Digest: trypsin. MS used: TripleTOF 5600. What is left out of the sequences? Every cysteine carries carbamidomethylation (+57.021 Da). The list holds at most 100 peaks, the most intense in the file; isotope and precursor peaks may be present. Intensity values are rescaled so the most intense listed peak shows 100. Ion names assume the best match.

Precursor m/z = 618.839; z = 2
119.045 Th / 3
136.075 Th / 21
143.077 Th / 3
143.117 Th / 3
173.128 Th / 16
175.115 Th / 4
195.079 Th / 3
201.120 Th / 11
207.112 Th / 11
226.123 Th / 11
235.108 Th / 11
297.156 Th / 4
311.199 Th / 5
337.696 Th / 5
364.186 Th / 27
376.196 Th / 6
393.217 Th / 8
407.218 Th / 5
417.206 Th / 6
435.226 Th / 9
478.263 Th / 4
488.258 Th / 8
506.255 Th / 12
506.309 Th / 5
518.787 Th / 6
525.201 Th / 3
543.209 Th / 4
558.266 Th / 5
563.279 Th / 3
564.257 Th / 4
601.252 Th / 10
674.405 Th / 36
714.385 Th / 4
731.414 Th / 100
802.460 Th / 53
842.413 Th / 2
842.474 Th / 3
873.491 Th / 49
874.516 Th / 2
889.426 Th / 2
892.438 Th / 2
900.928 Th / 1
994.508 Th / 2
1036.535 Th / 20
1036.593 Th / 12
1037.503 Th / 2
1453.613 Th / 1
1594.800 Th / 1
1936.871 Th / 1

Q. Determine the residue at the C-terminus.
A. Arginine [R].

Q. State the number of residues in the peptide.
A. 12 residues long.

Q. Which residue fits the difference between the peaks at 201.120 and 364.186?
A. Difference 163.066, in line with tyrosine (Y) (residue mass 163.063).

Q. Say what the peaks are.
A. 731.41: y7, 802.46: y8, 873.49: y9, 674.41: y6, 364.19: b3, 136.08: Imm-Y, 173.13: a2, 506.26: b5, 201.12: b2, 207.11: internal YA-CO, 235.11: internal YA, 435.23: b4, 393.22: y8-NH3++, 488.26: b5-H2O, 376.20: y3-NH3, 417.21: b4-H2O, 518.79: y10++, 337.70: y6++, 506.31: y4, 297.16: internal AAGP, 478.26: a5, 714.39: y7-NH3, 563.28: b6

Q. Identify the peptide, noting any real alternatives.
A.
1. SLYAAGPALFAR - 0.99

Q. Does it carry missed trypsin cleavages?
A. No missed cleavages.

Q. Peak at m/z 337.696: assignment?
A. m/z 337.696, ion y6++, the last 6 residues (PALFAR), charge 2+.

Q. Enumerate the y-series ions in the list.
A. y4, y6, y7, y8, y9 and y10.

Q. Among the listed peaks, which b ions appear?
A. b2, b3, b4, b5 and b6.